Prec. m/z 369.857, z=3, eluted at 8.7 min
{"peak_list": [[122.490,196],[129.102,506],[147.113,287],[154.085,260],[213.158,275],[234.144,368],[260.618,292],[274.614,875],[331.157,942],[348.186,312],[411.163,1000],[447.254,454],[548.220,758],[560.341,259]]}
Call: HGSEHLVNSK
Confidence: 0.99
Modifications: none
Protein: Carbonic anhydrase (RvY_07018-1, A0A1D1V0M4)
Taxon: Ramazzottius varieornatus
Precursor neutral mass: 1106.549 Da
Residues the ladder does not order: H1-E4
Matched peaks: y(1)-H2O (129.102); y(1) (147.113); internal LV (213.158); y(2) (234.144); b(5)^2+ (274.614); b(6)^2+ (331.157); y(3) (348.186); b(4) (411.163); y(4) (447.254); b(5) (548.220); y(5) (560.341)

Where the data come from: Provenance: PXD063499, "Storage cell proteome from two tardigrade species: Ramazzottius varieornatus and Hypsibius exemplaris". The study covers Ramazzottius varieornatus and Hypsibius exemplaris. Conditions of this sample: material: storage cells; treatment: starved 48 h. Enzyme used for proteolysis: trypsin. Which instrument and fragmentation? Orbitrap Exploris 480 and HCD.